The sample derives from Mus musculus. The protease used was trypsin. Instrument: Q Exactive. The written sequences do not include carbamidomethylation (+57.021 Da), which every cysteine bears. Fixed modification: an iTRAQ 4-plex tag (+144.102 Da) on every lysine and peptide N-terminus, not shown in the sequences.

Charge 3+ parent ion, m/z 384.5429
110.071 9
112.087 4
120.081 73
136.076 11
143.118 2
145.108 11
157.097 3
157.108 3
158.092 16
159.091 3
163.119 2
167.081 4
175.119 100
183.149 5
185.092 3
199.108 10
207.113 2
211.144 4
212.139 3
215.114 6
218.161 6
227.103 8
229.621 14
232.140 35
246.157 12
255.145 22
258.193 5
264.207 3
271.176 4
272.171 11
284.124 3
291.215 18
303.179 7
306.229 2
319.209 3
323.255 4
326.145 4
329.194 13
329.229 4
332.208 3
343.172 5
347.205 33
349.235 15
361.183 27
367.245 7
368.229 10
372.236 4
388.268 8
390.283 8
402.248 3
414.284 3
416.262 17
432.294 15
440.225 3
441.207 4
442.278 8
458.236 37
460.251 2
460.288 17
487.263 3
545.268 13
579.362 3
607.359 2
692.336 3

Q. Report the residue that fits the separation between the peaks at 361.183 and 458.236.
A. The distance between the peaks is 97.053, which fits the residue mass of proline (P), 97.053.

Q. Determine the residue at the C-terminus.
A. Arginine, written R.

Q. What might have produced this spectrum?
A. TTIFSPEGR
P(correct): 99%
Other contenders: none found

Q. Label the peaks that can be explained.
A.
y1	175.119
Imm-F	120.081
y4	458.236
y2	232.140
b2	347.205
y3	361.183
b3	460.288
y1-17	158.092
a3	432.294
y4^2	229.621
b2-18	329.194
y5	545.268
b1	246.157
tag ion	145.108
internal-PE-28	199.108
internal-PE	227.103
b3-18	442.278
a1	218.161
y2-17	215.114
y3-18	343.172
y4-17	441.207
Imm-R-17	112.087
internal-SP-18	167.081
internal-PEG	284.124
a2	319.209
y4-18	440.225
internal-SP	185.092
internal-SP-28	157.097
y1-18	157.108
a4	579.362
y6	692.336
b4	607.359

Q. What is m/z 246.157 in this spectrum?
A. The identity of the m/z 246.157 peak is b1: the first residue (T), charge 1+.

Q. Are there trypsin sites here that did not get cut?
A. It has none.

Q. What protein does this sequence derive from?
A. Proteasome subunit alpha type-4 (Psma4, Q9R1P0), residues 9 to 17.

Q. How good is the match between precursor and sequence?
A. The m/z calculates to 384.5441, so the error is -3.1 ppm.